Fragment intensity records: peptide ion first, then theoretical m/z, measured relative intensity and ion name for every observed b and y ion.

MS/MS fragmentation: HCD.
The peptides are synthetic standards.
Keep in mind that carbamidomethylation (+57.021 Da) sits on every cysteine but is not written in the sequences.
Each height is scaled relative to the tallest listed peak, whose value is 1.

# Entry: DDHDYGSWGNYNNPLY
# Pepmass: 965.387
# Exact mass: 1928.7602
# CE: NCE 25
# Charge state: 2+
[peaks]
182.081/0.02 "y1"
295.165/0.06 "y2"
368.120/0.02 "b3"
392.218/1.00 "y3"
483.147/0.07 "b4"
506.261/0.12 "y4"
620.304/0.04 "y5"
646.210/0.10 "b5"
655.739/0.03 "b11^2"
703.232/0.07 "b6"
712.761/0.05 "b12^2"
769.782/0.39 "b13^2"
783.367/0.04 "y6"
790.264/0.11 "b7"
818.308/0.19 "b14^2"
874.850/0.10 "b15^2"
897.410/0.02 "y7"
954.432/0.07 "y8"
976.343/0.12 "b8"
1033.365/0.05 "b9"
1140.511/0.03 "y9"
1147.408/0.10 "b10"
1227.543/0.01 "y10"
1310.471/0.07 "b11"
1424.514/0.06 "b12"
1538.557/0.08 "b13"
$$$$

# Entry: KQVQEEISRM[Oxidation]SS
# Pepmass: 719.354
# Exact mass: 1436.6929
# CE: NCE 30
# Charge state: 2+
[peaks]
257.161/0.29 "b2"
356.229/0.50 "b3"
583.250/0.37 "y5"
623.316/0.19 "b10^2"
655.306/0.21 "y11^2"
666.832/0.50 "b11^2"
696.334/0.34 "y6"
825.377/0.36 "y7"
855.457/0.23 "b7"
954.420/0.56 "y8"
1082.478/0.65 "y9"
1181.547/1.00 "y10"
1245.626/0.22 "b10"
1309.605/0.33 "y11"
$$$$

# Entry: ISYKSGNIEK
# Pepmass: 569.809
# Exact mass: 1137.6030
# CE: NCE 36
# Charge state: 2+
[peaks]
147.113/0.30 "y1"
201.123/0.21 "b2"
276.155/0.20 "y2"
375.693/0.01 "b7^2"
388.219/0.19 "y7^2"
389.239/0.06 "y3"
469.751/0.14 "y8^2"
503.282/0.04 "y4"
513.267/0.32 "y9^2"
560.304/0.20 "y5"
579.314/0.04 "b5"
647.336/1.00 "y6"
750.378/0.28 "b7"
775.431/0.54 "y7"
863.462/0.05 "b8"
938.494/0.29 "y8"
992.505/0.01 "b9"
1025.526/0.33 "y9"
$$$$